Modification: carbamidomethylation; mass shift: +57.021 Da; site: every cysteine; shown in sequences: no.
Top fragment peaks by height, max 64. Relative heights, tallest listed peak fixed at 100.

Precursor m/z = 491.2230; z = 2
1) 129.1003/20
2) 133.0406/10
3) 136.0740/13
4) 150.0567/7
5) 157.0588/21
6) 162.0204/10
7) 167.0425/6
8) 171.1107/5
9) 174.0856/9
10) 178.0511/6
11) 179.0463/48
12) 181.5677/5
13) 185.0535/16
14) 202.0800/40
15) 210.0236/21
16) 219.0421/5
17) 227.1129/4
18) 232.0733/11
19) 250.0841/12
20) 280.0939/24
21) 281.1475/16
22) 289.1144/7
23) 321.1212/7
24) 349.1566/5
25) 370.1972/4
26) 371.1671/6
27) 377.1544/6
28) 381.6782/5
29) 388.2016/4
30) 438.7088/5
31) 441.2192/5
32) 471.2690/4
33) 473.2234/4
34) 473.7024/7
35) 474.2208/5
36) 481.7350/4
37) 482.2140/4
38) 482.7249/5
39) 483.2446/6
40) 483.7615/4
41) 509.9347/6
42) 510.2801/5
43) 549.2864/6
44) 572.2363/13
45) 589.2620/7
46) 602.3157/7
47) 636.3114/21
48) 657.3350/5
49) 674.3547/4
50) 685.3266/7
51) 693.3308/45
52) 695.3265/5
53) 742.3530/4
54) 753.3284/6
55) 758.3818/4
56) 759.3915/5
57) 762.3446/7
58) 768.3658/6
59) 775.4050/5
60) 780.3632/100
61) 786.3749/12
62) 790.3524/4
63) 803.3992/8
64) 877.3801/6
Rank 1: SNSGSRITC
ID confidence: 0.99
Competing matches: none
Modified residues: only the fixed ones
Molecular formula: C36H64N14O16S
Explained intensity: 57%
Bonds covered: 7 of 8
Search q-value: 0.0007
From protein: Phospholipase A2, membrane associated (PLA2G2A, P14555)
Protein positions: 89-97
Organism: Homo sapiens
Observed mass: 980.431 Da
Stretches of unproven order: S1-N2
Ions assigned:
- immonium C(cam), 133.0406
- a2, 174.0856
- y1, 179.0463
- b2-NH3, 185.0535
- b2, 202.0800
- y2, 280.0939
- b3, 289.1144
- y7-H2O++, 381.6782
- y8-H2O++, 438.7088
- prec-H2O++, 482.2140
- y4, 549.2864
- b6-NH3, 572.2363
- b6, 589.2620
- y5, 636.3114
- b7-NH3, 685.3266
- y6, 693.3308
- y7-H2O, 762.3446
- a8, 775.4050
- y7, 780.3632
- b8-NH3, 786.3749
- b8, 803.3992
- y8-NH3, 877.3801

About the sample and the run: Taxonomy: Homo sapiens. The sample: material: tear fluid; extract: endogenous peptides (10 kDa filtrate). Measurement was carried out with no protease digestion. Spectra were recorded on Orbitrap Eclipse using HCD fragmentation.